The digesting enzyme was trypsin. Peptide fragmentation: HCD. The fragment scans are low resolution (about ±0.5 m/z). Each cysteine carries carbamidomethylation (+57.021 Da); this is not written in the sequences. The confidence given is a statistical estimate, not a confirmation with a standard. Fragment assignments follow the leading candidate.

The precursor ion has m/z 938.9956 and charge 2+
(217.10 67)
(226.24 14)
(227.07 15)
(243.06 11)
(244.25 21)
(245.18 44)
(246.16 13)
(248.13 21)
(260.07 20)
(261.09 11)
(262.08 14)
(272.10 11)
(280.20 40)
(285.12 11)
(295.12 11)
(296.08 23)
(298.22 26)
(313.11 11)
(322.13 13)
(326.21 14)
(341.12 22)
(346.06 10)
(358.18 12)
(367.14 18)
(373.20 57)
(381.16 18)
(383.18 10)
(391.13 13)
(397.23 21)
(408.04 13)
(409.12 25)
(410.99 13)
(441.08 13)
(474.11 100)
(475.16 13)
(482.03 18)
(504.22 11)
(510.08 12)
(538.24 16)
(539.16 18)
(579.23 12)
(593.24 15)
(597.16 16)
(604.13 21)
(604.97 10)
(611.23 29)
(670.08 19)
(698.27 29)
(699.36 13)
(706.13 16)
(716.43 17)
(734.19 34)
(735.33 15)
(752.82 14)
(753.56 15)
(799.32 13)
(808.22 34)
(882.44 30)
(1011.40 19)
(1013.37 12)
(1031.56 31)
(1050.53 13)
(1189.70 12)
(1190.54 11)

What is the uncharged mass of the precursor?
M = (m/z − 1.00728) × 2 = 1875.977 Da.

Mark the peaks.
- y_2, 248.13
- y_4, 474.11
- y_5, 611.23
- y_6, 698.27
- y_8, 882.44
- y_9, 1011.40
- y_14 2+, 752.82
- b_2, 245.18
- b_3, 373.20
- y_5-H2O, 593.24
- b_2-H2O, 227.07
- b_5-H2O, 539.16
- a_2, 217.10
- y_4 iso1, 475.16
- y_6 iso1, 699.36

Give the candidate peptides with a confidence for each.
LMQPSLPVEALSHPETK
Conf.: 99%
Lower-ranked matches: none

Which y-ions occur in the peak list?
y2, y4, y5, y6, y8, y9 and y14.

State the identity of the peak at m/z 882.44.
The peak at m/z 882.44 is assigned to y_8, which represents the last 8 residues (ALSHPETK), charge 1+.

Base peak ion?
The ion y_4 accounts for m/z 474.11: the last 4 residues (PETK), charge 1+.